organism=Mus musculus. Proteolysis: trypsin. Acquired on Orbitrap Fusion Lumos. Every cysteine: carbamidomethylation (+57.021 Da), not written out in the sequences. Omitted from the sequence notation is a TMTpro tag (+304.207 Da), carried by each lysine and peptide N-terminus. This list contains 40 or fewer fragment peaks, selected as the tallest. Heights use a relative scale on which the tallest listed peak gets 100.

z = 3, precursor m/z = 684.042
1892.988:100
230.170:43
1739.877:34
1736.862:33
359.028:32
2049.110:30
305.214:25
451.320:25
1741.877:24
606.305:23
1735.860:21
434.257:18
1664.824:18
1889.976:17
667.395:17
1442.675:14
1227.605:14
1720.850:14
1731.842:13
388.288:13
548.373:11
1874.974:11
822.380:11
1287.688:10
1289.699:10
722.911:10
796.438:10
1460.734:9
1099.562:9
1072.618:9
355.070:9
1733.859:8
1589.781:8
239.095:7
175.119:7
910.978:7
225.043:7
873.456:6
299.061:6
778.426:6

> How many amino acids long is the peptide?
The peptide has 10 residues.

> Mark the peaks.
| m/z | ion |
|---|---|
| 305.21 | intact tag |
| 434.26 | b1 |
| 451.32 | y1 |
| 606.31 | b3 |
| 667.40 | y3 |
| 722.91 | y7++ |
| 778.43 | y4-H2O |
| 796.44 | y4 |
| 822.38 | b5 |

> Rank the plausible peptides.
EGDSEKESEK
Estimated confidence: 99%

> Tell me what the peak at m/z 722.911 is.
m/z: 722.911 | Ion: y7++ | Description: the last 7 residues (SEKESEK), charge 2+

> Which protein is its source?
SWI/SNF complex subunit SMARCC2 (Smarcc2, Q6PDG5), residues 803 to 812.

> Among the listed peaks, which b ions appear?
b1, b3 and b5.

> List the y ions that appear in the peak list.
y1, y3, y4 and y7.